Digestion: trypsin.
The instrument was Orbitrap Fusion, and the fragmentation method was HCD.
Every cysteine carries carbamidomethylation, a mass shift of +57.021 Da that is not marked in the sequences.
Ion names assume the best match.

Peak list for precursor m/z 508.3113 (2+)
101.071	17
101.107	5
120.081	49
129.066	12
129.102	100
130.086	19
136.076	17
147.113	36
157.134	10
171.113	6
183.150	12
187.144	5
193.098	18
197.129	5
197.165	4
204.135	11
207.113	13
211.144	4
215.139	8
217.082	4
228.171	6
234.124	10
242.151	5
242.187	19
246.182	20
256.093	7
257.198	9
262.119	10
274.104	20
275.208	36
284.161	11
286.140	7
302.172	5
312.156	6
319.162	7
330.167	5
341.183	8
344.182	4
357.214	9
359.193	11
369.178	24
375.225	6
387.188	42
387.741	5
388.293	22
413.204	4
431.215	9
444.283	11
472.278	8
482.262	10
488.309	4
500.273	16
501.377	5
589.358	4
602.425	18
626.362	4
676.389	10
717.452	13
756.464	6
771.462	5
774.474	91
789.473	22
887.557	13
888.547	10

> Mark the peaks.
y1-H2O 129.102 | y7 774.474 | internal IGDT 387.188 | y2 275.208 | y1 147.113 | y3 388.293 | internal GDT 274.104 | y1-NH3 130.086 | y5 602.425 | a2 101.071 | y8 887.557 | y6 717.452 | b2 129.066 | y8++ 444.283 | y2-H2O 257.198 | internal IGD 286.140 | internal GDT-H2O 256.093 | y7-H2O 756.464 | internal DTI-H2O 312.156 | y4 501.377 | b3 242.151 | internal DTI 330.167 | immonium K 101.107 | y7++ 387.741

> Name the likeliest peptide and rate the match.
GAIGDTIIKK
ID confidence: very high
Likely interfering peptide: KVLSTIEVK/2 at m/z 508.82, with b2 228.171 | y2 246.182 | y3 375.225 | y4 488.309 | y5 589.358 | y6 676.389 | b7 771.462 | y7 789.473 | y8 888.547